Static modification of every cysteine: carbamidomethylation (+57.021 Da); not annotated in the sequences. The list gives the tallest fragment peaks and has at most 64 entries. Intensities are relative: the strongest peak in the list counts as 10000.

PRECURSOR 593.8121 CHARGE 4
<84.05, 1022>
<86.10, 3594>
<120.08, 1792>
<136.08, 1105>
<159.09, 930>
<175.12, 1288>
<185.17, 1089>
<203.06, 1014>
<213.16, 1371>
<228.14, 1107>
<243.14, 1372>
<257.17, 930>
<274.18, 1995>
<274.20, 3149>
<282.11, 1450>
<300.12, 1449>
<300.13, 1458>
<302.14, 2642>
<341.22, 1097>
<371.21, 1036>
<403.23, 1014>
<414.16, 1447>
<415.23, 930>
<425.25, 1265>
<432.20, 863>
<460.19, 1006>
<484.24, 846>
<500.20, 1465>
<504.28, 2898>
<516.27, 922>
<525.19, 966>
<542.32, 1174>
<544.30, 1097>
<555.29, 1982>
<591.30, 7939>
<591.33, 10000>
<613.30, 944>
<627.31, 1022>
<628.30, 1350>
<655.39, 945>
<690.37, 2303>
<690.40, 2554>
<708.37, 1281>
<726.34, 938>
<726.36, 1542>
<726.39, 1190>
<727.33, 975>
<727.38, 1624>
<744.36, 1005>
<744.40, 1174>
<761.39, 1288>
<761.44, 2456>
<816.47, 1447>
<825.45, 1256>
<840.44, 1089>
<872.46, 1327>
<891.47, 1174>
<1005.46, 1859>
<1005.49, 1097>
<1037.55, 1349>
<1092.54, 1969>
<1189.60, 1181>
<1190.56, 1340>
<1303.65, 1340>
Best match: SDVLETVVLINPSDEAVSTEVR
Estimated confidence: highly likely
Modified residues: none
Chemical formula: C101H170N26O39
Theoretical neutral mass: 2371.2118 Da
Precursor mass error: +3.1 ppm
Cleavages seen: 9 of 21
Observed mass: 2371.219 Da
Order not shown by the fragments: S1-D2, V3-V7, V8-S13, D14-A16
Peak identities: 175.12: y1+; 274.18: y2+; 403.23: y3+; 504.28: y4+; 591.30: y5+; 690.37: y6+; 1005.49: y9+; 203.06: b2+; 744.36: b7+; 744.40: y7-NH3+; 872.46: y8-H2O+; 627.31: b6-H2O+; 726.36: b7-H2O+; 825.45: b8-H2O+; 300.12: int PSD; 414.16: int NPSD; 500.20: int PSDEA; 86.10: Imm-L/I

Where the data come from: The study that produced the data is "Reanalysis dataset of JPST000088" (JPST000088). The sample derives from Homo sapiens. Proteins were digested with trypsin. The measurements were made on TripleTOF 5600.